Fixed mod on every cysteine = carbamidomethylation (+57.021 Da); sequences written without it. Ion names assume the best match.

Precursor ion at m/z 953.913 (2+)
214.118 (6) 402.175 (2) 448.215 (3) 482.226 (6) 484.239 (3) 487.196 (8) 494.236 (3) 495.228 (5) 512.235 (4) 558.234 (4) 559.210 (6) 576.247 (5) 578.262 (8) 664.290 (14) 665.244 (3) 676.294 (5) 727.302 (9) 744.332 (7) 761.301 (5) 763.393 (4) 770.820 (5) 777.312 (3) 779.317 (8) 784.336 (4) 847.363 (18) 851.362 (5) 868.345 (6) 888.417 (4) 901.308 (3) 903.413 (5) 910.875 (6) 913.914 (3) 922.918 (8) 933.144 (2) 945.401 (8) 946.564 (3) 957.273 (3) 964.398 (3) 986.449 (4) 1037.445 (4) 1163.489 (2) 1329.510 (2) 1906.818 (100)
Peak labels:
  448.215 y3 +DWK
  664.290 y5 +SE
  779.317 y6 +D
  964.398 y8 +NA
  1163.489 y11 +GAA
  847.363 y17^2
  214.118 b2 +NV
  576.247 b6
  744.332 b8 +PA
  761.301 y6-18
  558.234 b6-18
  559.210 b6-17
  727.302 b8-17
  784.336 b9-17
  945.401 precursor-17^2
  1906.818 precursor
Sequences that fit:
1) NVGASM[Oxidation]PAGAANADSEDWK, high
Molecular formula: C78H119N23O31S
Theoretical neutral mass: 1905.8163 Da
Explained intensity: 64%
Bond coverage: 7 of 18
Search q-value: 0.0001
Source protein: ISWI one complex protein 2 (IOC2, Q12072)
Protein positions: 11-29
Protein's organism: Saccharomyces cerevisiae
Order not shown by the fragments: N1-V2, G3-M6, P7-A8, G9-A11, N12-A13, S15-E16, D17-K19

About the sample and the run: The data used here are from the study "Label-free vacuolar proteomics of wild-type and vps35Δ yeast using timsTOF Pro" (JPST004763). Sample from Saccharomyces cerevisiae. Enzyme: trypsin. Instrument for these spectra: timsTOF Pro.